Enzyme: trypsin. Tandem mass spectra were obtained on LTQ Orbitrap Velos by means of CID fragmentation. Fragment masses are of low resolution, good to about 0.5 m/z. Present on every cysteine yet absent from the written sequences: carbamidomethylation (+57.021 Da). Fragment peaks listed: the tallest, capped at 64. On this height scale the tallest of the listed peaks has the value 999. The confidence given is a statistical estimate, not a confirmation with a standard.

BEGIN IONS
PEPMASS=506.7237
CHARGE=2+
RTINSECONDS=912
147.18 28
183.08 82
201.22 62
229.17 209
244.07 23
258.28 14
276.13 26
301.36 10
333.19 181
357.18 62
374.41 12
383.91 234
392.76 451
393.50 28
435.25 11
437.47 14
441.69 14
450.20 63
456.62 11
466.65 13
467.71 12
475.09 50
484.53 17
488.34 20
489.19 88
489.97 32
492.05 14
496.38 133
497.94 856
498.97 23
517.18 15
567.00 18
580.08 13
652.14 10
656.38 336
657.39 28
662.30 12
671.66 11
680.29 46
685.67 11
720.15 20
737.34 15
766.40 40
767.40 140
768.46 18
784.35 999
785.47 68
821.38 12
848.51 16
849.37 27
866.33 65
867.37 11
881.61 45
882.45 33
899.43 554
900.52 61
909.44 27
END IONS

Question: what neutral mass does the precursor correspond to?
With 1.00728 as the proton mass, (m/z − 1.00728) × 2 = 1011.433 Da.

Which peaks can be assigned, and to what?
147.18 = y1, 276.13 = y2, 333.19 = y3, 496.38 = y4, 656.38 = y5, 784.35 = y6, 392.76 = y6^2, 899.43 = y7, 450.20 = y7^2, 229.17 = b2, 357.18 = b3, 680.29 = b5, 737.34 = b6, 866.33 = b7, 766.40 = y6-18, 767.40 = y6-17, 383.91 = y6-18^2, 849.37 = b7-17, 201.22 = a2, 489.19 = a4, 497.94 = parent-18^2, 657.39 = y5 isotope, 768.46 = y6-17 isotope, 785.47 = y6 isotope, 867.37 = b7 isotope, 900.52 = y7 isotope

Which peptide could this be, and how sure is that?
IDQCYGEK (confidence 99%)

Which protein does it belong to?
galacturonan 1,4-alpha-galacturonidase (BN1723_002575, A0A0G4LBI0), residues 457 to 464; it is shared, with other genes numbering 4.

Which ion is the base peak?
m/z 784.35 = y6; the last 6 residues (QCYGEK), charge 1+.